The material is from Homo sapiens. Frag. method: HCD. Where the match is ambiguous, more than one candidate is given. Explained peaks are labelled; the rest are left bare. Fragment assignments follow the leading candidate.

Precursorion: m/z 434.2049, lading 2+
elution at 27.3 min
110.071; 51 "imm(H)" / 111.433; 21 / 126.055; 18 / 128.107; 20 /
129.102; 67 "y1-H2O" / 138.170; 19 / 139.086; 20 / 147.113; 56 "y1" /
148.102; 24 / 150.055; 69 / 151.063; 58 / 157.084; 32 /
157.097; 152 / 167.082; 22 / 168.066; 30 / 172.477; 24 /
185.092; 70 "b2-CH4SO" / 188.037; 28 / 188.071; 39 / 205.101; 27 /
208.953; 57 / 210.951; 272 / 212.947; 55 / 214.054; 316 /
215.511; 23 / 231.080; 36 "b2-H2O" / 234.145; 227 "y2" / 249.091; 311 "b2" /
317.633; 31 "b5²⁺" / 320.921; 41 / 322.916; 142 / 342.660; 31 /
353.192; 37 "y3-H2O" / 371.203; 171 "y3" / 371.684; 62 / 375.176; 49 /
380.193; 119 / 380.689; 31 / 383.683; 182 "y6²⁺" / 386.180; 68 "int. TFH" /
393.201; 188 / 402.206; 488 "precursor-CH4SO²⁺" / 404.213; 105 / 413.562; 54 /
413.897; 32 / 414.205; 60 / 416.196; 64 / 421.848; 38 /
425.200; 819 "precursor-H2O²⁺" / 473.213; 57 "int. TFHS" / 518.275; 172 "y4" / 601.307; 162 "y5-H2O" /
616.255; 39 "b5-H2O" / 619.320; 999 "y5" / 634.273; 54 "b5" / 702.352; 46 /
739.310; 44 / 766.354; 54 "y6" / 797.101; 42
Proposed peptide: TM[+15.9949]TFHSK (confidence 99%)
Modifications: oxidation on M2
Precursor mass error: -0.5 ppm
Intensity explained: 63%
Protein match: Cysteine dioxygenase type 1 (CDO1, Q16878)
Observed mass: 866.395 Da
Residues the ladder does not order: none